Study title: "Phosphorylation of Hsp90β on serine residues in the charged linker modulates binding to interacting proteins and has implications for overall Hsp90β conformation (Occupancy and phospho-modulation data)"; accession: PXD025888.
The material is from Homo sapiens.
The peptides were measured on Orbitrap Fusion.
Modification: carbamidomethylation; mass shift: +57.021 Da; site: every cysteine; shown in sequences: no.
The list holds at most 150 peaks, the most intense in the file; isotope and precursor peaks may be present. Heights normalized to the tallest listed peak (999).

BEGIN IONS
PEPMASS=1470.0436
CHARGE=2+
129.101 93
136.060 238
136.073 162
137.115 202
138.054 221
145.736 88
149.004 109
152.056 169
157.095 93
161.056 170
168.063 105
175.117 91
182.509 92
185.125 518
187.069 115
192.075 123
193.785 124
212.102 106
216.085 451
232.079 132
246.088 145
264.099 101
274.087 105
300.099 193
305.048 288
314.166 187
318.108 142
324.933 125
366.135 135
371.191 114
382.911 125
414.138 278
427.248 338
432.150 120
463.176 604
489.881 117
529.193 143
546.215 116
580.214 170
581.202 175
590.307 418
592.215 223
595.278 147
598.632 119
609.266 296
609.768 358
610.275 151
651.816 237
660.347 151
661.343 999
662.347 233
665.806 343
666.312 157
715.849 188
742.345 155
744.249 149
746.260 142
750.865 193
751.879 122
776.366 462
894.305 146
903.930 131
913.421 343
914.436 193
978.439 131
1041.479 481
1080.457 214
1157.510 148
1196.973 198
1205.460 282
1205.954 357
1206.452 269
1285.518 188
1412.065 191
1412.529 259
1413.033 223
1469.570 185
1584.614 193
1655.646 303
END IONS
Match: EGMNPSYDEYADS[Phospho]DEDQHDAYLER[Label:13C(6)15N(4)]
Match confidence: firm
Molecular formula: C112[13C]6H166N27[15N]4O53PS; Monoisotopic mass: 2938.0788 Da; Error: -2.1 ppm; Neutral mass: 2938.073 Da; Residues whose order the peaks leave open: E1-G2, S6-D8, E9-D14, E15-D16
Peaks accounted for: immonium Y (136.073) | y1 (185.125) | b2 (187.069) | internal-NP (212.102) | internal-MN (246.088) | b3-H2O (300.099) | y2 (314.166) | b3 (318.108) | b4-H2O (414.138) | y3 (427.248) | b4 (432.150) | internal-PSYD (463.176) | b5 (529.193) | y4 (590.307) | internal-PSYDE (592.215) | y5 (661.343) | y5 iso1 (662.347) | y6 (776.366) | b8 (894.305) | y7 (913.421) | y7 iso1 (914.436) | y8 (1041.479) | y20-H3PO4 2+ (1205.460) | y20-H3PO4 2+ iso1 (1205.954) | y20-H3PO4 2+ iso2 (1206.452) | y10 (1285.518) | y13-H3PO4 (1584.614) | y14-H3PO4 (1655.646)